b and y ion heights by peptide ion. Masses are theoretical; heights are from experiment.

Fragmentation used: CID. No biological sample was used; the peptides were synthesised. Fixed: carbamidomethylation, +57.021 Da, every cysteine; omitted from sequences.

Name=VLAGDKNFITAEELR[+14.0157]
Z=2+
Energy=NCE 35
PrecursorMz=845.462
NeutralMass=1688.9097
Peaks
284.197 / 0.02 b3
302.219 / 0.20 y2
341.218 / 0.01 b4
431.261 / 0.14 y3
456.245 / 0.11 b5
560.304 / 0.11 y4
565.814 / 0.02 b11(2+)
584.340 / 0.11 b6
617.843 / 0.21 y10(2+)
630.335 / 0.02 b12(2+)
631.341 / 0.19 y5
675.357 / 0.09 y11(2+)
694.856 / 0.03 b13(2+)
698.383 / 0.11 b7
703.867 / 0.20 y12(2+)
732.389 / 0.70 y6
739.386 / 0.82 y13(2+)
795.928 / 0.25 y14(2+)
958.536 / 0.15 b9
992.541 / 0.63 y8
1059.583 / 0.04 b10
1106.584 / 1.00 y9
1130.620 / 0.08 b11
1234.679 / 0.22 y10
1259.663 / 0.05 b12
1349.706 / 0.05 y11
1388.706 / 0.14 b13
1406.727 / 0.11 y12
1477.765 / 0.11 y13
1501.790 / 0.04 b14
END

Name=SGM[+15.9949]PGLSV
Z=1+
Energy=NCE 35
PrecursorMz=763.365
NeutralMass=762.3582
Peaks
446.170 / 0.02 b5
472.277 / 1.00 y5
559.254 / 0.44 b6
619.312 / 0.05 y6
646.286 / 0.26 b7
END

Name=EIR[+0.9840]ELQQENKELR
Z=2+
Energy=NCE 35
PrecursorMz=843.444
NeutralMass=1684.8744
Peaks
243.134 / 0.01 b2
288.203 / 0.42 y2
400.219 / 0.04 b3
417.246 / 0.21 y3
514.256 / 0.02 b8(2+)
522.775 / 0.02 y8(2+)
529.262 / 0.03 b4
545.341 / 0.11 y4
579.317 / 0.11 y9(2+)
635.325 / 0.18 b10(2+)
642.346 / 0.06 b5
643.839 / 1.00 y10(2+)
659.383 / 0.33 y5
699.847 / 0.01 b11(2+)
722.381 / 0.25 y11(2+)
756.389 / 0.03 b12(2+)
770.404 / 0.13 b6
778.923 / 0.19 y12(2+)
788.426 / 0.26 y6
898.463 / 0.05 b7
916.485 / 0.42 y7
1027.505 / 0.20 b8
1044.543 / 0.51 y8
1141.548 / 0.04 b9
1157.627 / 0.46 y9
1269.643 / 0.14 b10
1286.670 / 0.73 y10
1398.686 / 0.20 b11
1443.755 / 0.02 y11
1511.770 / 0.08 b12
END